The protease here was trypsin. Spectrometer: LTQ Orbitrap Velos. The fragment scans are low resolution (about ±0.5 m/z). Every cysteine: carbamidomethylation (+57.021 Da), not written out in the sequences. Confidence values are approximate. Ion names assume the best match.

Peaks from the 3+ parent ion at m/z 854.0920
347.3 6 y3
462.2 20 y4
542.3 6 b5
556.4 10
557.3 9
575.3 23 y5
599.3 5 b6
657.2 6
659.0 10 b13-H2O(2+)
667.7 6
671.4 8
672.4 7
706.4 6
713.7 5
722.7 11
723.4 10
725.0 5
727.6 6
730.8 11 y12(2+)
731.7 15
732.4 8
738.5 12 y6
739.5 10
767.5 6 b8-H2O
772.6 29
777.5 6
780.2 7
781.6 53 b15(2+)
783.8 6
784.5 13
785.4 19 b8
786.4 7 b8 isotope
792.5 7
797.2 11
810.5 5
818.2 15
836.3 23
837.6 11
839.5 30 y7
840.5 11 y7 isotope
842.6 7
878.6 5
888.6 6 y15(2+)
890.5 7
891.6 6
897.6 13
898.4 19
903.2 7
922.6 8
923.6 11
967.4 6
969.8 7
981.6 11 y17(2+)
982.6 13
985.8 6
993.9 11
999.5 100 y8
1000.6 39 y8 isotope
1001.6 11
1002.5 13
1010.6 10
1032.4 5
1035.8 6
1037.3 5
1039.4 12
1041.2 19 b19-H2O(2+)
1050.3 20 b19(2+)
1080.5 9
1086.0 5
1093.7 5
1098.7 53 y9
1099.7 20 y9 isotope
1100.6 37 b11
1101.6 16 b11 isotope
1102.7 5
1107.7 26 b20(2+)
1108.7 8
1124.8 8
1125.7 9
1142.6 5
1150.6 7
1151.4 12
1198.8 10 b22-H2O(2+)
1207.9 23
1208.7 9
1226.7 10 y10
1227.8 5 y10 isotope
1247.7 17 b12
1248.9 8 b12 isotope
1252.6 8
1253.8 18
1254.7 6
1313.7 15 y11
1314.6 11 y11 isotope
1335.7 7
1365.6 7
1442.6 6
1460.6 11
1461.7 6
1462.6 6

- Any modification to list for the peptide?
  Nope.

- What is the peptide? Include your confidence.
  KVNAEGSVDTVFSQVCTYLDSLK
Reliability: firm, 99%
Alternative assignments: none in contention